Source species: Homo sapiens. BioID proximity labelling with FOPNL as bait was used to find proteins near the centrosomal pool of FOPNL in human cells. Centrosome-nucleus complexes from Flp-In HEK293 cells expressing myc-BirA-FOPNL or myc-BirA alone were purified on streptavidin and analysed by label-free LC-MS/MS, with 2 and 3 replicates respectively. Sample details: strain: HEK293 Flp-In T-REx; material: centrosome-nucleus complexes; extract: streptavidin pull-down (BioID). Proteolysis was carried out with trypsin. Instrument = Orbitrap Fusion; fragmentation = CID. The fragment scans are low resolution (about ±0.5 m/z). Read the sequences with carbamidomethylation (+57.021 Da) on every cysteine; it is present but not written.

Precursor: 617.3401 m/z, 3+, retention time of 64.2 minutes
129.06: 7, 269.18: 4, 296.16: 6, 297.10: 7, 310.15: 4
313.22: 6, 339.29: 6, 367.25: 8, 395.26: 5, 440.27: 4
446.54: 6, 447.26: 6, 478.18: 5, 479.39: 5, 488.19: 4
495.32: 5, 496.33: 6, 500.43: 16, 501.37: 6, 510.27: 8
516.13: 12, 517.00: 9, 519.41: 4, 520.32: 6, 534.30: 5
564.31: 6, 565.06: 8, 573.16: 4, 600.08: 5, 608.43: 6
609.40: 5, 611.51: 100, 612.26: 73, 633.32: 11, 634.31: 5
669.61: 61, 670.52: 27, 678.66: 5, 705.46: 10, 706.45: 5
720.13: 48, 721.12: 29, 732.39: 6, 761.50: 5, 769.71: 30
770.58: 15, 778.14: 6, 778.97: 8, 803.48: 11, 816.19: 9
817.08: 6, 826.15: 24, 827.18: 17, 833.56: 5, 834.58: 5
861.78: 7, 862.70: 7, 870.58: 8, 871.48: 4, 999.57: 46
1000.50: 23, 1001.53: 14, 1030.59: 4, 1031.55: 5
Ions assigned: {"310.15": "y2", "803.48": "y6", "999.57": "y8", "500.43": "y8^2+", "564.31": "y9^2+", "669.61": "y11^2+", "720.13": "y12^2+", "769.71": "y13^2+", "826.15": "y14^2+", "313.22": "b3", "129.06": "y1-H2O", "296.16": "b3-NH3", "395.26": "b4-NH3", "495.32": "b5-H2O", "496.33": "b5-NH3", "705.46": "b7-H2O", "833.56": "b8-H2O", "611.51": "p-H2O^3+", "1000.50": "y8 isotope"}
Sequence: QAIVTPLKPVDNTYYK
Confidence in the match: 0.99
Close rivals: n/a
Formula: C86H136N20O25
Mass error: -0.0 ppm
Share of listed intensity explained: 50%
Bonds covered: 8 of 15
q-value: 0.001
From protein: Targeting protein for Xklp2 (TPX2, Q9ULW0)
Protein's organism: Homo sapiens
Termini: one end was not made by the enzyme
Stretches of unproven order: Q1-A2, P6-L7, P9-V10, D11-Y14, Y15-K16